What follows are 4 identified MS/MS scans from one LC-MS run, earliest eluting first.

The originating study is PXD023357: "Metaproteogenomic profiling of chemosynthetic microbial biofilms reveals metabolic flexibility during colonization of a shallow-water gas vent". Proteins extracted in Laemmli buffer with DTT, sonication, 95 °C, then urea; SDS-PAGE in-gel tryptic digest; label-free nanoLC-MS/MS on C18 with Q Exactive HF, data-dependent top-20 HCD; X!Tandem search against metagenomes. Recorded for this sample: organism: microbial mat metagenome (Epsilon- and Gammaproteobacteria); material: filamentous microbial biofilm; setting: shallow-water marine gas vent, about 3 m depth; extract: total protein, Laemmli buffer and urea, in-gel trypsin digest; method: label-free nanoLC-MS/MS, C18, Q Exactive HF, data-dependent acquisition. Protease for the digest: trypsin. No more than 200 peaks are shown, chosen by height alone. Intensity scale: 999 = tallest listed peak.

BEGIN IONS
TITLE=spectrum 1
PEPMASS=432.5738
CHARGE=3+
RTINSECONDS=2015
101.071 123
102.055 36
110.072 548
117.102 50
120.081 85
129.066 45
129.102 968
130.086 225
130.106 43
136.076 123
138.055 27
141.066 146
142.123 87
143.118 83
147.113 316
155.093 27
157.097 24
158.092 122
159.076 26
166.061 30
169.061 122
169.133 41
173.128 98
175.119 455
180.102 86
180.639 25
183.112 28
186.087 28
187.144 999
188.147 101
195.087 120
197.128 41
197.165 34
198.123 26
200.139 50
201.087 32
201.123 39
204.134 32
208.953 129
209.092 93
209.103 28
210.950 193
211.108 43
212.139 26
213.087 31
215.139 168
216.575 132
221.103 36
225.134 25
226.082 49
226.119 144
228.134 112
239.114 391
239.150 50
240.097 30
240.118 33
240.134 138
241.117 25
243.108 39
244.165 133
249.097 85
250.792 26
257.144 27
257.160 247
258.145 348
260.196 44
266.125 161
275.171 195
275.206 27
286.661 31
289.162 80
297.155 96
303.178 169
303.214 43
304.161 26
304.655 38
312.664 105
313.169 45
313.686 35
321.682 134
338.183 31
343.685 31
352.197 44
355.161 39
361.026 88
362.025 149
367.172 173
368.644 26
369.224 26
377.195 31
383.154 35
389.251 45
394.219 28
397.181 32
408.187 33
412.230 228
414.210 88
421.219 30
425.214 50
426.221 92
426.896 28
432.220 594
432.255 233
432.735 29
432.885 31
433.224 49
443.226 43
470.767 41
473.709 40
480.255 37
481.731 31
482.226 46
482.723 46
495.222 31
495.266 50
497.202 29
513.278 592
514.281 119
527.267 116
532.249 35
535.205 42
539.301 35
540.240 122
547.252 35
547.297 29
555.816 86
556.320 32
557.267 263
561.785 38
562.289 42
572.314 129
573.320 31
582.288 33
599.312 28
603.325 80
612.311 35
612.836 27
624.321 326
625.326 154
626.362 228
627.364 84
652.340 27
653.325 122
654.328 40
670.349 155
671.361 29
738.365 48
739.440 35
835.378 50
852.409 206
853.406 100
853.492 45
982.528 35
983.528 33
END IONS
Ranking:
  ANKENLLTHQK (prob. 99%)
Chemical formula: C55H94N18O18; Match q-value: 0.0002
Labelled peaks:
  101.071 Q immonium
  102.055 E immonium
  110.072 H immonium
  129.102 y1-H2O
  130.086 y1-NH3
  130.106 y1-H2O 13C
  147.113 y1
  158.092 a2
  169.061 b2-NH3
  186.087 b2
  257.144 y4++
  257.160 y2-H2O
  258.145 y2-NH3
  275.171 y2
  297.155 b3-NH3
  313.686 y5++
  352.197 int. LTH
  367.172 int. THQ
  394.219 y3-H2O
  412.230 y3
  425.214 b4-H2O
  426.896 precursor-NH3+++
  443.226 b4
  480.255 int. LTHQ
  495.266 y4-H2O
  513.278 y4
  514.281 y4 13C
  540.240 b5-NH3
  555.816 y9++
  556.320 y9++ 13C
  557.267 b5
  612.836 y10++
  626.362 y5
  627.364 y5 13C
  652.340 b6-H2O
  653.325 b6-NH3
  654.328 b6-NH3 13C
  670.349 b6
  739.440 y6
  853.492 y7
  982.528 y8
  983.528 y8 13C

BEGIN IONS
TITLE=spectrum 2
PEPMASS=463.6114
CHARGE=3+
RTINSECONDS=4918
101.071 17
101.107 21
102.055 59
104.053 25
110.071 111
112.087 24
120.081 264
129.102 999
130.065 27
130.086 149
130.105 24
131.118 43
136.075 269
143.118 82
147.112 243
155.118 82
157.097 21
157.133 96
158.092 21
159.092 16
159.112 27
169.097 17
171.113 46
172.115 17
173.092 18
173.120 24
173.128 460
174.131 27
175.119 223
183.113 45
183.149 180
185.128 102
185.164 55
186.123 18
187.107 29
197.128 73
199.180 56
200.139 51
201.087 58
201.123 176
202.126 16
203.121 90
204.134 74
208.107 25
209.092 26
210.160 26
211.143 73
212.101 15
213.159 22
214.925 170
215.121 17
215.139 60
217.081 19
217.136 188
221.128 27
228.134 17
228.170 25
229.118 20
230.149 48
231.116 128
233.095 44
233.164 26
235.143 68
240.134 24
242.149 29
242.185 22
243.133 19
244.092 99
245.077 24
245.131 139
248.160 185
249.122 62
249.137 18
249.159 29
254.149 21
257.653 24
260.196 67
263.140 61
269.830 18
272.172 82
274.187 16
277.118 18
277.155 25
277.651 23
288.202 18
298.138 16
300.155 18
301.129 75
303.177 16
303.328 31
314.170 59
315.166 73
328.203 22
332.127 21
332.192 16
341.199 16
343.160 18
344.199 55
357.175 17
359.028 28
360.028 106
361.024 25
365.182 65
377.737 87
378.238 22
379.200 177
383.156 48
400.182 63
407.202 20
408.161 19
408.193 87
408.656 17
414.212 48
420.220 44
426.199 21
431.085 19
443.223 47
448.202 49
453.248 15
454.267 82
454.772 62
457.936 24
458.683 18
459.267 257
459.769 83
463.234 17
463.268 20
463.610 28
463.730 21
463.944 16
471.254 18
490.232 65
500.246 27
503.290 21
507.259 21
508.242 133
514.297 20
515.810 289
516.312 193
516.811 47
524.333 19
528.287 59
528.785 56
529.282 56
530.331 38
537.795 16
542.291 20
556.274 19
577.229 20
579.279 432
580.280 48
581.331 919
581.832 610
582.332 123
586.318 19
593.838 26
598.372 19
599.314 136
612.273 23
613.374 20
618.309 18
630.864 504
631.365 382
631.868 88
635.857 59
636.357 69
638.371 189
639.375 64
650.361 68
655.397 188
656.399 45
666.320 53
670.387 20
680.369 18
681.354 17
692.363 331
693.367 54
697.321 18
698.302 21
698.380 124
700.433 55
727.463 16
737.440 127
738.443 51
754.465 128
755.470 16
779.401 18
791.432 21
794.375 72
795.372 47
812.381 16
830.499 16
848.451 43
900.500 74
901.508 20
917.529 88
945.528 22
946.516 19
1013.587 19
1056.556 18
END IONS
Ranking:
  KVMLYVGGLRPR (prob. 99%)
Chemical formula: C63H109N19O14S; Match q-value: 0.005
Labelled peaks:
  101.107 a1
  104.053 M immonium
  112.087 R-NH3 immonium
  136.075 Y immonium
  158.092 y1-NH3
  175.119 y1
  210.160 b2-H2O
  211.143 b2-NH3
  228.134 int. GGL
  228.170 b2
  272.172 y2
  328.203 y6++
  341.199 b3-H2O
  344.199 int. VML
  377.737 y7++
  378.238 y7++ 13C
  408.193 int. MLY
  457.936 precursor-NH3+++
  459.267 y8++
  459.769 y8++ 13C
  463.610 precursor+++
  463.944 precursor+++ 13C
  507.259 int. VMLY
  515.810 y9++
  516.312 y9++ 13C
  516.811 y9++ 13C2
  524.333 y4-NH3
  581.331 y10++
  581.832 y10++ 13C
  582.332 y10++ 13C2
  598.372 y5
  630.864 y11++
  631.365 y11++ 13C
  631.868 y11++ 13C2
  638.371 y6-NH3
  639.375 y6-NH3 13C
  655.397 y6
  656.399 y6 13C
  737.440 y7-NH3
  738.443 y7-NH3 13C
  754.465 y7
  755.470 y7 13C
  900.500 y8-NH3
  901.508 y8-NH3 13C
  917.529 y8
  1013.587 y9-NH3

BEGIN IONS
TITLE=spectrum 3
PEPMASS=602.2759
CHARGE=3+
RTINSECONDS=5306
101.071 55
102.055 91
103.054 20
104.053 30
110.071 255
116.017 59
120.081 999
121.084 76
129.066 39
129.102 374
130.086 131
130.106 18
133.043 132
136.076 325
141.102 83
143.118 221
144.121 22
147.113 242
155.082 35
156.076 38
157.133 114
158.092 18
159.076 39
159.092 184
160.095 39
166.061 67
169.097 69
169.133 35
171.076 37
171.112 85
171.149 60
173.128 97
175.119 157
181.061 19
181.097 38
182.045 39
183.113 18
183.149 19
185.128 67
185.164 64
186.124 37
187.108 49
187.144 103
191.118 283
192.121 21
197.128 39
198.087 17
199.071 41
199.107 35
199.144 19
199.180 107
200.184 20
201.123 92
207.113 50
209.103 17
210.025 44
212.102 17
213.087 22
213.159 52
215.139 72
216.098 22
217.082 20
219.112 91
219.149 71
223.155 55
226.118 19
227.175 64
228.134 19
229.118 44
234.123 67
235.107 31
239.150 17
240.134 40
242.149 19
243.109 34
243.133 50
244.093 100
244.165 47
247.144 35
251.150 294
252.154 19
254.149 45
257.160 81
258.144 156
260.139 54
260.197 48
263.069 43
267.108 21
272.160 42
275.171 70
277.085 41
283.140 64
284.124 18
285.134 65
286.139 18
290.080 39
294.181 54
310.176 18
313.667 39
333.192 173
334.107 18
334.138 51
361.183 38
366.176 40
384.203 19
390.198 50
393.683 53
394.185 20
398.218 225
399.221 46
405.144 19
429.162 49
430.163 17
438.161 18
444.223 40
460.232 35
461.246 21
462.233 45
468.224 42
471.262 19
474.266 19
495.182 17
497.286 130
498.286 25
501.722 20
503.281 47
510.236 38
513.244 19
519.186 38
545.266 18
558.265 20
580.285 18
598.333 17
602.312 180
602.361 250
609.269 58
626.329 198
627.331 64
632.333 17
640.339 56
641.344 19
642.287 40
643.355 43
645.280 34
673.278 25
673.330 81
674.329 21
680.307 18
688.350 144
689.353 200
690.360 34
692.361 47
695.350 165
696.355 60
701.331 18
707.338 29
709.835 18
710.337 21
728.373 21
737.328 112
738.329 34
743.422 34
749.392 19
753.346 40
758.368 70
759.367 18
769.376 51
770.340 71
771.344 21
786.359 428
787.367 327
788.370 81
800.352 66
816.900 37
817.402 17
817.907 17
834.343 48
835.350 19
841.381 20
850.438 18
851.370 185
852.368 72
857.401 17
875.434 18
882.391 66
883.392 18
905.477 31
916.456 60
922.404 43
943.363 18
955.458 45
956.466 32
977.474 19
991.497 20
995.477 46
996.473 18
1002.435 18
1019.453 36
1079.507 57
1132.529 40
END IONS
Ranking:
  IHFVEC(cam)PANGAM(ox)EWK (prob. 99%)
Chemical formula: C80H117N21O23S2; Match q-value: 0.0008
Labelled peaks:
  102.055 E immonium
  104.053 M immonium
  110.071 H immonium
  120.081 F immonium
  121.084 F immonium 13C
  129.102 y1-H2O
  130.086 y1-NH3
  130.106 y1-H2O 13C
  133.043 C(cam) immonium
  147.113 y1
  159.092 W immonium
  160.095 W immonium 13C
  223.155 a2
  243.109 int. ANG
  251.150 b2
  252.154 b2 13C
  283.140 int. PAN
  313.667 b5++
  333.192 y2
  384.203 int. HFV
  393.683 b6++
  394.185 b6++ 13C
  398.218 b3
  399.221 b3 13C
  405.144 int. GAM(ox)E
  444.223 y3-H2O
  462.233 y3
  497.286 b4
  498.286 b4 13C
  501.722 y9-NH3++
  510.236 y9++
  513.244 int. HFVE
  598.333 a5
  609.269 y4
  626.329 b5
  627.331 b5 13C
  673.330 y6-CH4SO
  674.329 y6-CH4SO 13C
  680.307 y5
  737.328 y6
  738.329 y6 13C
  758.368 a6
  759.367 a6 13C
  786.359 b6
  787.367 y7-CH4SO
  788.370 y7-CH4SO 13C
  834.343 y7-NH3
  835.350 y7-NH3 13C
  851.370 y7
  852.368 y7 13C
  922.404 y8
  955.458 y9-CH4SO
  956.466 y9-CH4SO 13C
  1002.435 y9-NH3
  1019.453 y9

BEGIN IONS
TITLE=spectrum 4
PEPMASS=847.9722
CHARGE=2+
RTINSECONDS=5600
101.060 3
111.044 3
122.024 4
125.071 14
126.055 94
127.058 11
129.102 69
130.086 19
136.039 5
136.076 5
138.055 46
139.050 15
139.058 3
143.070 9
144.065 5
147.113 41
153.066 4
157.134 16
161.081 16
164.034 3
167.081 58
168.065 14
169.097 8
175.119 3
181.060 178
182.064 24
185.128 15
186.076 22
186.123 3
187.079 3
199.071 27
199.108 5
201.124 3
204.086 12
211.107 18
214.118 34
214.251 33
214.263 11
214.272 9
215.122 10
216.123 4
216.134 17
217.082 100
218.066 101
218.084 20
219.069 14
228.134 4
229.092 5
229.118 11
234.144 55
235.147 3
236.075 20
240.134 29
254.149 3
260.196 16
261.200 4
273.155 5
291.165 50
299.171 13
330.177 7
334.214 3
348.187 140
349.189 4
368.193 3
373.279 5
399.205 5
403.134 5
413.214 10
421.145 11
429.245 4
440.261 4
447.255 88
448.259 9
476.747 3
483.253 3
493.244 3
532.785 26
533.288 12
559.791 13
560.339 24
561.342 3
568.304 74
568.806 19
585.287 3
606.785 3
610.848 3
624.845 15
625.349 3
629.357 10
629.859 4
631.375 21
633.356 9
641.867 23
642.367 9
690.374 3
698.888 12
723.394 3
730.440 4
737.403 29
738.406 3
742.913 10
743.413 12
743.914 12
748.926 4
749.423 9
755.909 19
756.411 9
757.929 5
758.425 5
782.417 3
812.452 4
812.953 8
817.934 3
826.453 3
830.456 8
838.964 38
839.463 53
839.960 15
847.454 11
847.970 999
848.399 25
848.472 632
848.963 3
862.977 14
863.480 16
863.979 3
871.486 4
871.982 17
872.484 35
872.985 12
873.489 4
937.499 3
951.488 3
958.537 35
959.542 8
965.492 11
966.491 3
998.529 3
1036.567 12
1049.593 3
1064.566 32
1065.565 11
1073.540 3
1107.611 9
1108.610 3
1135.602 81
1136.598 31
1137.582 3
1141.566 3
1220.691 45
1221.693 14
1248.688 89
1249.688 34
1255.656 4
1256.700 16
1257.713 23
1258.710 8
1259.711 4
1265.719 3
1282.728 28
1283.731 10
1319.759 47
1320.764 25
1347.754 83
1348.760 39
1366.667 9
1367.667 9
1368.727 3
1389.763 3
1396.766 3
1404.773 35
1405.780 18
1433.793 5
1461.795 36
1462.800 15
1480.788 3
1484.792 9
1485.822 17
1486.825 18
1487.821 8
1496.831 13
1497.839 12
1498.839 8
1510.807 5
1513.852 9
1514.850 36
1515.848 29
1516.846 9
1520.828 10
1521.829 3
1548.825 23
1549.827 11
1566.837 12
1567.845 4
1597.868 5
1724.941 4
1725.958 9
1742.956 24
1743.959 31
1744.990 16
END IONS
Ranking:
  ALNNPARPMVAIVGGSK (prob. 99%)
Chemical formula: C73H127N23O21S; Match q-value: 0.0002
Labelled peaks:
  129.102 y1-H2O
  130.086 y1-NH3
  147.113 y1
  157.134 a2
  169.097 int. PA
  185.128 b2
  214.118 int. VGG
  216.134 y2-H2O
  228.134 int. LN
  229.092 int. NN
  234.144 y2
  235.147 y2 13C
  273.155 y3-H2O
  291.165 y3
  299.171 b3
  330.177 y4-H2O
  348.187 y4
  349.189 y4 13C
  399.205 int. PMVA
  413.214 b4
  429.245 y5-H2O
  447.255 y5
  448.259 y5 13C
  483.253 b9++
  493.244 b5-NH3
  532.785 b10++
  533.288 b10++ 13C
  559.791 b11-NH3++
  560.339 y6
  561.342 y6 13C
  568.304 b11++
  568.806 b11++ 13C
  624.845 b12++
  625.349 b12++ 13C
  631.375 y7
  633.356 y13-NH3++
  641.867 y13++
  642.367 y13++ 13C
  690.374 y14-NH3++
  698.888 y14++
  730.440 y8
  737.403 b7
  738.406 b7 13C
  755.909 y15++
  756.411 y15++ 13C
  812.452 y16++
  838.964 precursor-H2O++
  839.463 precursor-NH3++
  839.960 precursor-NH3++ 13C
  847.970 precursor++
  848.472 precursor++ 13C
  937.499 a9
  958.537 y10
  959.542 y10 13C
  965.492 b9
  966.491 b9 13C
  1036.567 a10
  1064.566 b10
  1065.565 b10 13C
  1107.611 a11
  1108.610 a11 13C
  1135.602 b11
  1136.598 b11 13C
  1220.691 a12
  1221.693 a12 13C
  1248.688 b12
  1249.688 b12 13C
  1282.728 y13
  1283.731 y13 13C
  1319.759 a13
  1320.764 a13 13C
  1347.754 b13
  1348.760 b13 13C
  1396.766 y14
  1404.773 b14
  1405.780 b14 13C
  1433.793 a15
  1461.795 b15
  1462.800 b15 13C
  1510.807 y15
  1520.828 a16
  1521.829 a16 13C
  1548.825 b16
  1549.827 b16 13C